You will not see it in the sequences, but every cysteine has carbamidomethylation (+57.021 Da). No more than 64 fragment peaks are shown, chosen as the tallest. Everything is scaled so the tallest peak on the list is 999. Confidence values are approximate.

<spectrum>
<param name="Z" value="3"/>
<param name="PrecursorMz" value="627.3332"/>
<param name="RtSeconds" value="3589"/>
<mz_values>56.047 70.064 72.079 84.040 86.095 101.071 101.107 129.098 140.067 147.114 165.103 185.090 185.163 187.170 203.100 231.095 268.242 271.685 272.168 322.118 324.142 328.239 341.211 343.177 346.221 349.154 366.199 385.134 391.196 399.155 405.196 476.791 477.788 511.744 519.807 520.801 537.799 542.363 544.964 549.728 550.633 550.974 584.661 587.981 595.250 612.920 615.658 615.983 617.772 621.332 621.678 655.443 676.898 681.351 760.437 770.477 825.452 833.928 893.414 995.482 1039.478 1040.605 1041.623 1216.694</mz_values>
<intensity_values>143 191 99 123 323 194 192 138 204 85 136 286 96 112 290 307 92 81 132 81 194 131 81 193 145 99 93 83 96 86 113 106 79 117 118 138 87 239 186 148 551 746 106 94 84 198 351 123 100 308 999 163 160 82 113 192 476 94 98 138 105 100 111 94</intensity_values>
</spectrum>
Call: ETPEAHVFQADLPGLKK
Reliability: probable, 90%
Modifications: none
Calculated mass: 1878.9840 Da
Precursor error: -3.3 ppm
Explained intensity: 37%
Ion assignments: P immonium 70.064, V immonium 72.079, L/I immonium 86.095, Q immonium 101.071, K immonium 101.107, y1 147.114, a2 203.100, b2 231.095, y5^2 271.685, b6-H2O^2 324.142, y5 542.363, y15^3 550.633, p-H2O^3 621.332, y6 655.443, y12^2 676.898, y7 770.477, y15^2 825.452, b8-H2O 893.414, b9 1039.478

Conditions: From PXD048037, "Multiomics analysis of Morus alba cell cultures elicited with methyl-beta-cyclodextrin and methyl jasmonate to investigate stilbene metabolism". Sampled organism(s): Morus alba. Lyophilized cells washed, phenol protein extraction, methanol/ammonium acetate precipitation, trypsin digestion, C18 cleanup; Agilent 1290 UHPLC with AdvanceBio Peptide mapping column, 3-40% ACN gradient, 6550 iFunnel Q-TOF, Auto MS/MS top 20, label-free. Recorded for this sample: material: suspension culture cells; extract: total protein, phenol extraction, tryptic digest. Digestion of the proteins employed trypsin. Fragmentation by CID; spectra measured on 6550 iFunnel Q-TOF LC/MS.